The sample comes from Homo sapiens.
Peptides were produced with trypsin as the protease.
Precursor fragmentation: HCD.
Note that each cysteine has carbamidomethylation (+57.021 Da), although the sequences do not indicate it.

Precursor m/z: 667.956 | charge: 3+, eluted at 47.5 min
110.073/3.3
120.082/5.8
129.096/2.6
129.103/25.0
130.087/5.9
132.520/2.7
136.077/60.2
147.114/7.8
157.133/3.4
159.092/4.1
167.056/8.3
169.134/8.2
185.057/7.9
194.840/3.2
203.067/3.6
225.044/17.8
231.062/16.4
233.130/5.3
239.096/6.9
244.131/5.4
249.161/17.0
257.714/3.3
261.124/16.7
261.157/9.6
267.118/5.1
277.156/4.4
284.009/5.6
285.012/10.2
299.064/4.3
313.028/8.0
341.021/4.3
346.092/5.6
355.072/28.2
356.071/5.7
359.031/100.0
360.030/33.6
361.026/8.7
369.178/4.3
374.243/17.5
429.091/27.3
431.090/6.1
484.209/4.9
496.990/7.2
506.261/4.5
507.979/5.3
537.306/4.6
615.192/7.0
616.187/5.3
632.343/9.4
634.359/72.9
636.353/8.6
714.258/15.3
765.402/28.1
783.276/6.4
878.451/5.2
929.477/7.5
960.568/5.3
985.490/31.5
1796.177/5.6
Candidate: DDDDGPVSSQGYMPYLNK at M+1, very likely
Modifications: none | Explained intensity: 43% | Taxon: Homo sapiens | Measured neutral mass: 2000.846 Da (M+1 peak) | Order not fixed by the main ion series: D4-P6, S8-Q10, G11-Y12
Ion assignments: 129.103 -> y1-H2O, 130.087 -> y1-NH3, 136.077 -> Imm-Y, 147.114 -> y1, 203.067 -> a2, 231.062 -> b2, 244.131 -> y2-NH3, 261.157 -> y2, 346.092 -> b3, 369.178 -> DGPV internal, 374.243 -> y3, 537.306 -> y4, 615.192 -> b6, 634.359 -> y5, 714.258 -> b7, 765.402 -> y6, 783.276 -> b8-H2O, 985.490 -> y8